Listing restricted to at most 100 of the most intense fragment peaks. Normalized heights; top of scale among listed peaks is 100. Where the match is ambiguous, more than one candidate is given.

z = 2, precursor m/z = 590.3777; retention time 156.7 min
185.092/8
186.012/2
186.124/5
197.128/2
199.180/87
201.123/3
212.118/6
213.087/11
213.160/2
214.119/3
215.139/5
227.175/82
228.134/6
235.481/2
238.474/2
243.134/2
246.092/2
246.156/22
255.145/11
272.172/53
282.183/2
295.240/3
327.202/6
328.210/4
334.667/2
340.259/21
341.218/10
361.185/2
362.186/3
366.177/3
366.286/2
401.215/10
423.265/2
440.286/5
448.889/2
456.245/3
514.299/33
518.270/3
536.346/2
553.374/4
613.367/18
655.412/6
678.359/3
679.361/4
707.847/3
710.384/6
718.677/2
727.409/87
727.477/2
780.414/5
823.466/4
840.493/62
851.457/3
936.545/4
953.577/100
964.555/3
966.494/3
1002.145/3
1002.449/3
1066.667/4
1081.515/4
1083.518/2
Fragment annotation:
272.172 → y2 +PR
401.215 → y3 +E
514.299 → y4 +I
613.367 → y5 +V
727.409 → y6 +N
840.493 → y7 +L
953.577 → y8 +L
1066.667 → y9 +I
227.175 → b2 +LI
340.259 → b3 +L
255.145 → y2-NH3
710.384 → y6-NH3
823.466 → y7-NH3
936.545 → y8-NH3
199.180 → a2
186.124 → internal-NV-CO
213.160 → internal-VI
214.119 → internal-NV
215.139 → internal-IE-CO
228.134 → internal-LN
243.134 → internal-IE
327.202 → internal-LNV
341.218 → internal-LLN
440.286 → internal-LLNV
456.245 → internal-NVIE
Best match: LILLNVIEPR
Posterior probability: 99%
Mods: none
Intensity explained: 82%
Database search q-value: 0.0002
Protein: Universal stress protein family (CT0797, Q8KE92)
Neutral mass: 1178.741 Da
Residues whose order the peaks leave open: P9-R10

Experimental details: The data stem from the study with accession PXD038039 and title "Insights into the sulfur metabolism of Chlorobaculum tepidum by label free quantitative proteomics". The biological source of the sample is Chlorobaculum tepidum TLS. Recorded for this sample: material: whole cell lysate; time: 20 hours post incubation. Digest: trypsin. Spectra were acquired by HCD fragmentation.